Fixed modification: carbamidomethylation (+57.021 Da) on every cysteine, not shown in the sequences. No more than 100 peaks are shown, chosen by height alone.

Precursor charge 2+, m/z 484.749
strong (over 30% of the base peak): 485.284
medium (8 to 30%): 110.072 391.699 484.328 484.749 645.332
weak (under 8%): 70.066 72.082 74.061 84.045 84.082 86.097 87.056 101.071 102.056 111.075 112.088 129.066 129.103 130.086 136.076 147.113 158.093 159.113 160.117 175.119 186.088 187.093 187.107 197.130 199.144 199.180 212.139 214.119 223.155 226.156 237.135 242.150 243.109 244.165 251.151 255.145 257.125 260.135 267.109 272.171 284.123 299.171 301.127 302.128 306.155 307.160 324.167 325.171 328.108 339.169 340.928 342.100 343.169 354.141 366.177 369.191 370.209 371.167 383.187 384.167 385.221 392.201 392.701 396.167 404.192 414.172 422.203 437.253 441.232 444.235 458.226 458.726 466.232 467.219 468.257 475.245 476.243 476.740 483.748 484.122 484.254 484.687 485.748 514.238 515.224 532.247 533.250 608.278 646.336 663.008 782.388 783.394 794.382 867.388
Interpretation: SVHLQNDR
Assignment confidence: confident, 99%
Modified residues: none
Calculated monoisotopic mass: 967.4835 Da
Backbone bonds with an ion: 6 of 7
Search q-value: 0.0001
Protein's organism: Saccharomyces cerevisiae
Order not fixed by the main ion series: N6-D7
Fragment annotation: 72.08 [imm V] | 84.05 [imm Q-NH3] | 86.10 [imm L/I] | 87.06 [imm N] | 101.07 [imm Q] | 110.07 [imm H] | 111.08 [imm H M+1] | 112.09 [imm R-NH3] | 158.09 [y1-NH3] | 159.11 [a2] | 160.12 [a2 M+1] | 175.12 [y1] | 187.11 [b2] | 223.16 [int HL-CO] | 237.14 [int VH] | 242.15 [int LQ] | 243.11 [int QN] | 251.15 [int HL] | 306.16 [b3-H2O] | 307.16 [b3-H2O M+1] | 324.17 [b3] | 325.17 [b3 M+1] | 383.19 [y6-NH3 2+] | 391.70 [y6 2+] | 392.20 [y6 2+ M+1] | 392.70 [y6 2+ M+2] | 404.19 [y3] | 437.25 [b4] | 441.23 [y7 2+] | 476.24 [precursor-NH3 2+] | 476.74 [precursor-NH3 2+ M+1] | 484.75 [precursor 2+] | 514.24 [y4-H2O] | 515.22 [y4-NH3] | 532.25 [y4] | 533.25 [y4 M+1] | 645.33 [y5] | 646.34 [y5 M+1] | 782.39 [y6] | 783.39 [y6 M+1] | 794.38 [b7]

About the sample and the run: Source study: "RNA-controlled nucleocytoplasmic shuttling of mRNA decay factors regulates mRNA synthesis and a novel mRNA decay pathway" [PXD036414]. The sample originates from Saccharomyces cerevisiae. FLAG-tagged Xrn1 interactome affinity purified from yeast, separated by SDS-PAGE, in-gel trypsin digestion, LC-MS/MS on Q Exactive. Experimental condition: treatment: anti-FLAG pull-down (bait Xrn1-FLAG); extract: SDS-PAGE in-gel tryptic digest. Digestion was done with trypsin. The instrument in this experiment was Q Exactive; ions were fragmented by HCD.